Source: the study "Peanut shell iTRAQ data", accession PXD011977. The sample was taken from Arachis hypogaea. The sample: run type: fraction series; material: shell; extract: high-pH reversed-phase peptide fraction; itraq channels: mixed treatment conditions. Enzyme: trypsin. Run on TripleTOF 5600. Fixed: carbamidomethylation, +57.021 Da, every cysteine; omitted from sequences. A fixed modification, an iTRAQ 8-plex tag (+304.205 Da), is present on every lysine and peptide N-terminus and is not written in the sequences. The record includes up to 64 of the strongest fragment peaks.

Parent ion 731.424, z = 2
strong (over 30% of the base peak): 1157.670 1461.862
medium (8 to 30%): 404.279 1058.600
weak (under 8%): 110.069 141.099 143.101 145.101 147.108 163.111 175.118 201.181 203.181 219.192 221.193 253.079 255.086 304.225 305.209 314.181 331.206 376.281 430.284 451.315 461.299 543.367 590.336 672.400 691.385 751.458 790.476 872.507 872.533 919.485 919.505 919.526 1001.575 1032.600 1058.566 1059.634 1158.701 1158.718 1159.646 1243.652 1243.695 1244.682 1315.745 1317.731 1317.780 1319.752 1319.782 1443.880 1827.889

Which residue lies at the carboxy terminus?
Arginine, written R.

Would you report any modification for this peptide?
The answer is no.

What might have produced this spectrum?
VGETVEIVGVR (99%)

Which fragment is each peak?
175.12 -> y1, 305.21 -> whole tag, 314.18 -> y3-NH3, 331.21 -> y3, 376.28 -> a1, 404.28 -> b1, 430.28 -> y4, 461.30 -> b2, 543.37 -> y5, 590.34 -> b3, 672.40 -> y6, 691.39 -> b4, 790.48 -> b5, 872.51 -> y8, 919.51 -> b6, 1001.58 -> y9, 1032.60 -> b7, 1058.60 -> y10

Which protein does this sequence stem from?
Elongation factor Tu (Ahy_A01g002268, A0A445EQE1), residues 328 to 338; number of other genes with the same peptide: 1.

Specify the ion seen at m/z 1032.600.
Assignment for m/z 1032.600: b7, i.e. the first 7 residues (VGETVEI), charge 1+.

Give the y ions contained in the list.
y1, y3, y4, y5, y6, y8, y9 and y10.

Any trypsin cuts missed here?
Zero.